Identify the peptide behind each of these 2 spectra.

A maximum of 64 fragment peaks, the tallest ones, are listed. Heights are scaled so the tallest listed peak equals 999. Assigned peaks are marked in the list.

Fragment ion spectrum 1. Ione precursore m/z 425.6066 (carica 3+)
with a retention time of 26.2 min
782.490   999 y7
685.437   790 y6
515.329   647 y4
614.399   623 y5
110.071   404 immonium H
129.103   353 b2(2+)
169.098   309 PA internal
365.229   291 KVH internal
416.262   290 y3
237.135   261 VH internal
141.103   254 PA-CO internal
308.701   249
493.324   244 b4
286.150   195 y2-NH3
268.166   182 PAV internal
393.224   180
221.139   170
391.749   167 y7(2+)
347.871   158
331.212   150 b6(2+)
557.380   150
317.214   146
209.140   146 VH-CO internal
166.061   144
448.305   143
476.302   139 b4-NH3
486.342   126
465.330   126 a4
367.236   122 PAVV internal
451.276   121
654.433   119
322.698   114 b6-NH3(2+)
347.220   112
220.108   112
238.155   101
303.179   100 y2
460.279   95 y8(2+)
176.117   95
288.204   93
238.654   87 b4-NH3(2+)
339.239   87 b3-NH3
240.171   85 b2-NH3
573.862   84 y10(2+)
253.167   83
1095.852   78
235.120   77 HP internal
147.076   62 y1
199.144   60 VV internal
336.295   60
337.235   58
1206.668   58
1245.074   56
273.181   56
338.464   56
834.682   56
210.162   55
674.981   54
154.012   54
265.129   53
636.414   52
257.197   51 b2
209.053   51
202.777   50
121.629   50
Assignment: KKVHPAVVIRQ
Confidence in the match: high, 99%
Cleavages seen: 10 of 10
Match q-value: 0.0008

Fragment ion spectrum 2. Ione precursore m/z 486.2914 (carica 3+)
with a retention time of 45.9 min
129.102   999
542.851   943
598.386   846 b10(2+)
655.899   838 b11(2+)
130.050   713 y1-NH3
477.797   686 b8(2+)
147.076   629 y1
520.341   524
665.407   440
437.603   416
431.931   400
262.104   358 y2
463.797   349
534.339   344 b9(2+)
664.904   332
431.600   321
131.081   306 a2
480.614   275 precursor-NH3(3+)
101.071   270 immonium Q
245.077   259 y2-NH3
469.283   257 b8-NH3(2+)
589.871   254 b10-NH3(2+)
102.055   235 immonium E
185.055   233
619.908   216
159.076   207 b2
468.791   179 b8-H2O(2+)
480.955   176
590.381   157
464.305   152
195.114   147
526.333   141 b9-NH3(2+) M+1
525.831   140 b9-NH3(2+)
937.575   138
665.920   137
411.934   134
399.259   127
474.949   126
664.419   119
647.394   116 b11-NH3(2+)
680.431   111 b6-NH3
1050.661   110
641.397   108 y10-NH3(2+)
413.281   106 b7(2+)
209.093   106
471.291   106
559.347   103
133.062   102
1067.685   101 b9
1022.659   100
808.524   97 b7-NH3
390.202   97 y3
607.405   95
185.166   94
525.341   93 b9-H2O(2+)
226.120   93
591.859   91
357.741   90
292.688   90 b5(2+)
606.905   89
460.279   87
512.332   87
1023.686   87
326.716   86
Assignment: SAIRRLKELKDQ
Confidence in the match: high, 99%
Cleavages seen: 7 of 11
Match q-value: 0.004

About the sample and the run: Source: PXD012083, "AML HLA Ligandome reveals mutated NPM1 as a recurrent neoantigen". Sample organism: Homo sapiens. Cell lysis, HLA class I capture with W6/32 or HLA-DR capture with L243 on Protein A Sepharose, acetic acid elution, MWCO filtration, C18 StageTip desalting; nanoLC-MS/MS on in-house C18 columns, Orbitrap Elite (patients) or Fusion Lumos (cell lines). The sample: material: peripheral blood mononuclear cells; clinical group: acute myeloid leukemia; extract: HLA-bound peptides (immunoprecipitation). Prep note: protease digestion skipped. Spectra were acquired by HCD fragmentation.